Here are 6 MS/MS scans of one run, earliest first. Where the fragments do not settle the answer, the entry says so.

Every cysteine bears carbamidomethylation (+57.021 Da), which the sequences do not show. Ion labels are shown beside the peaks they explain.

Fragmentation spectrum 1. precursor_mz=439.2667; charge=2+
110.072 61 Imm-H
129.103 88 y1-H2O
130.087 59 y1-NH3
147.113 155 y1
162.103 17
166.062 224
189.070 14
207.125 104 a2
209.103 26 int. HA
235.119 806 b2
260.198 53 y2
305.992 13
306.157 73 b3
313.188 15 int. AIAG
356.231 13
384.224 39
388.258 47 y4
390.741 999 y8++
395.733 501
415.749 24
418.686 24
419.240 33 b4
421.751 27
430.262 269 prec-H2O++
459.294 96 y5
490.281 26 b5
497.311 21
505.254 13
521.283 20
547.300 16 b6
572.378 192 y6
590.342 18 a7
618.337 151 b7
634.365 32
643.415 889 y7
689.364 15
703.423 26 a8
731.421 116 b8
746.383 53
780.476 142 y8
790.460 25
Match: PHAIAGALK
Probability correct: 0.99
Runners-up: none close
Protein's organism: Homo sapiens

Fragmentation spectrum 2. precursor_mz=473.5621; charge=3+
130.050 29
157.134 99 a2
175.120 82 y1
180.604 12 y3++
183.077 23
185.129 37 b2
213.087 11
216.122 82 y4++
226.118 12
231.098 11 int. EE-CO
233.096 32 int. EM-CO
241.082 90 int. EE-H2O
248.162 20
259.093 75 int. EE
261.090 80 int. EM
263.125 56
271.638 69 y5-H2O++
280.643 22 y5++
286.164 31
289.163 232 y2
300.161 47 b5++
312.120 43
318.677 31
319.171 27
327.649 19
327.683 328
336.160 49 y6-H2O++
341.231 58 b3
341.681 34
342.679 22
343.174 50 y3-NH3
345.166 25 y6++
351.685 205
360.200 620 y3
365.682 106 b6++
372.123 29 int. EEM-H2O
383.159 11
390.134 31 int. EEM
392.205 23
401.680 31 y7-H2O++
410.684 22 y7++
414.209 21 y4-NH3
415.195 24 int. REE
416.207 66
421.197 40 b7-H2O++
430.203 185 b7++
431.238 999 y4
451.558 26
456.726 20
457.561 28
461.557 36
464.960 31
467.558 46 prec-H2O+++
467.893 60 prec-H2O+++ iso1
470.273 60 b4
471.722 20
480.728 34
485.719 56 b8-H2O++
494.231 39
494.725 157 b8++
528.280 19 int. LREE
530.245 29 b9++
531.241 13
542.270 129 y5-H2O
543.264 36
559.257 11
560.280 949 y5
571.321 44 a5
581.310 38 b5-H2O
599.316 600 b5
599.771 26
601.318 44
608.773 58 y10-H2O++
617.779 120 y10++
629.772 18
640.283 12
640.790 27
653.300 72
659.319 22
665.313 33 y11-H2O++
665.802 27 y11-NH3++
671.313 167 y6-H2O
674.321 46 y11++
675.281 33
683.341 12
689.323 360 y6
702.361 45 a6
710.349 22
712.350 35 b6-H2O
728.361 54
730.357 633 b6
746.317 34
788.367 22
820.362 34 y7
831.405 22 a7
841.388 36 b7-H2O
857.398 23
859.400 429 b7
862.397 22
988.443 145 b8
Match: ALREEMEEAANR
Probability correct: 0.99
Runners-up: none close
Protein's organism: Homo sapiens

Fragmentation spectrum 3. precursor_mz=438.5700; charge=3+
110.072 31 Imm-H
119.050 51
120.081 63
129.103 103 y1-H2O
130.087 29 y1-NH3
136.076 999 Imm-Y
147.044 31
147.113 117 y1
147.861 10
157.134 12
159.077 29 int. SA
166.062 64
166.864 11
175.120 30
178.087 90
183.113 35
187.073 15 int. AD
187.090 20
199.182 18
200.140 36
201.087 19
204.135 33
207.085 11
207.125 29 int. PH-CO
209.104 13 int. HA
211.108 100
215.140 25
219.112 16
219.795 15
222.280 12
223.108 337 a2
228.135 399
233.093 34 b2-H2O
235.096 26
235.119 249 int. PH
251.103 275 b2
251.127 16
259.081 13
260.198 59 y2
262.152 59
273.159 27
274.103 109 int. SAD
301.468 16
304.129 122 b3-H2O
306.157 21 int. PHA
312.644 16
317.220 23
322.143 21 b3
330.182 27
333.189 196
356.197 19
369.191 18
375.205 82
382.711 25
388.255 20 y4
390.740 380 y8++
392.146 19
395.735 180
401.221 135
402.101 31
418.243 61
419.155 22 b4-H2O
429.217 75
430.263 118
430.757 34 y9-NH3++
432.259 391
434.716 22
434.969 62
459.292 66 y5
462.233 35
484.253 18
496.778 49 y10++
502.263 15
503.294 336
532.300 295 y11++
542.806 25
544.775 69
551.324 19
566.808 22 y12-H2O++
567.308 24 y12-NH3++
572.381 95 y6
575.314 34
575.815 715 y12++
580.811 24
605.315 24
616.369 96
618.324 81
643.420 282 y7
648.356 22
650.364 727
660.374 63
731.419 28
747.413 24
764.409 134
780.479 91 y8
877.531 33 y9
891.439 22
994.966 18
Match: YSADPHAIAGALK
Probability correct: 0.90
Runners-up: none close
Protein's organism: Homo sapiens

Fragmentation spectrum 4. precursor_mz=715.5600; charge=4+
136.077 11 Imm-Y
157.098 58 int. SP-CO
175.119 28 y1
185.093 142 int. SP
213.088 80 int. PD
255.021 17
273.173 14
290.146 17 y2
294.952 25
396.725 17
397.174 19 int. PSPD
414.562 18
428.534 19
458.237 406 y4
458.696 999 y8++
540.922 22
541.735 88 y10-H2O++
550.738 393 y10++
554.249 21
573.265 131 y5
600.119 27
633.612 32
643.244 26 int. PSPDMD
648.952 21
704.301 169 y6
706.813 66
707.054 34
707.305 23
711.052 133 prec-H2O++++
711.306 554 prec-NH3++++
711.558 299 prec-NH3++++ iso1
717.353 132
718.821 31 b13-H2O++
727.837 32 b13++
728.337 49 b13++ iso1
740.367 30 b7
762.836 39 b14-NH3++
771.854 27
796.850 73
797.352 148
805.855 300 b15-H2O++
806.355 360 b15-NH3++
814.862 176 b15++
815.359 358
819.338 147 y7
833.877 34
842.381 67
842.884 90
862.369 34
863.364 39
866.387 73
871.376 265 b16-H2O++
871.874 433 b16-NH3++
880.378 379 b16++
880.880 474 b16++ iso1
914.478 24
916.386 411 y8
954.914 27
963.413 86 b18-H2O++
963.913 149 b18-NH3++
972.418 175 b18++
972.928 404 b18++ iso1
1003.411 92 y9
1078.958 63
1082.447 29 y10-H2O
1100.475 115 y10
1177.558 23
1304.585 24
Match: YGSPVHVNHN[Deamidated]ANYSSMPSPDMDPADR
Probability correct: 0.40
Runners-up: YGSPVHVN[Deamidated]HNANYSSMPSPDMDPADR (0.30); YGSPVHVNHNAN[Deamidated]YSSMPSPDMDPADR (0.25)
The doubt is over which residue is modified.
Protein's organism: Homo sapiens

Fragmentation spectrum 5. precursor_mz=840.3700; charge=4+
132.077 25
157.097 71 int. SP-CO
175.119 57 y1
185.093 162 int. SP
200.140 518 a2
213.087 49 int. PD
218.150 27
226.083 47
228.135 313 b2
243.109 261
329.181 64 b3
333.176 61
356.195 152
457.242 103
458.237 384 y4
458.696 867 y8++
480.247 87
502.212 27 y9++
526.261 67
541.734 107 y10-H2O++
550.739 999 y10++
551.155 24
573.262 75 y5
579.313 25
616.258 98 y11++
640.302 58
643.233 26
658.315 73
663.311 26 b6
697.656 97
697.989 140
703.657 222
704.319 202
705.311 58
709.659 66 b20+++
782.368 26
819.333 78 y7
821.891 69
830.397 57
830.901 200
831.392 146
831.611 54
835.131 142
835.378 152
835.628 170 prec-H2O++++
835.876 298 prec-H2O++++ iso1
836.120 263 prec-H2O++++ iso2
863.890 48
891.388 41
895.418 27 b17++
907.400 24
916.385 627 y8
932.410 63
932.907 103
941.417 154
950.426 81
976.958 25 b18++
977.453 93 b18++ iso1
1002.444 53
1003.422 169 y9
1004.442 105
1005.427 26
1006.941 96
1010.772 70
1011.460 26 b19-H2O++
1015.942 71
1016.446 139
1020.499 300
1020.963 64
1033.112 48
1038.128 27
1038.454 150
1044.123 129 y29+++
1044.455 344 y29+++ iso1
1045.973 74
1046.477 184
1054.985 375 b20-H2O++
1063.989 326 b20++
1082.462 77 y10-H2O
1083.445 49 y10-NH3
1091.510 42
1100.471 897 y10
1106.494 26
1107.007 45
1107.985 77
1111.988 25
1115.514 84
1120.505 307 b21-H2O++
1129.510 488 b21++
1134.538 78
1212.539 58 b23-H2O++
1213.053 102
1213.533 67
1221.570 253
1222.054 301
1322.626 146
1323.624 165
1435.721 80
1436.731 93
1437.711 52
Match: NITGNYGSPVHVNHNANYSSMPSPDMDPADR isolated at M+1
Probability correct: 0.35
Runners-up: NITGNYGSPVHVNHN[Deamidated]ANYSSMPSPDMDPADR (0.20); NITGNYGSPVHVNHNAN[Deamidated]YSSMPSPDMDPADR (0.15); NITGNYGSPVHVN[Deamidated]HNANYSSMPSPDMDPADR (0.15); other (0.15)
Protein's organism: Homo sapiens

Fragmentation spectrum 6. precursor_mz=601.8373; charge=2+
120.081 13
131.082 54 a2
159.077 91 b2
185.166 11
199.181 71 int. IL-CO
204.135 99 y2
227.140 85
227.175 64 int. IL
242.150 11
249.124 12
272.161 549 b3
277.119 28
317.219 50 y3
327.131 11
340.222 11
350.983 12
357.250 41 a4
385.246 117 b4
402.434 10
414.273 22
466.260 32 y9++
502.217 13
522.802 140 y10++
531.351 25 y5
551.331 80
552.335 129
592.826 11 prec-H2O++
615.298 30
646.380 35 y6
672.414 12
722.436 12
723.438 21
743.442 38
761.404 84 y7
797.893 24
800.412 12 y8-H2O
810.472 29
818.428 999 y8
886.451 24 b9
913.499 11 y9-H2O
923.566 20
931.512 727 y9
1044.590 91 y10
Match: SAILGDDTLLGK
Probability correct: 0.99
Runners-up: none close
Protein's organism: Homo sapiens

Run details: Source species: Homo sapiens. Note that fragmentation was by HCD.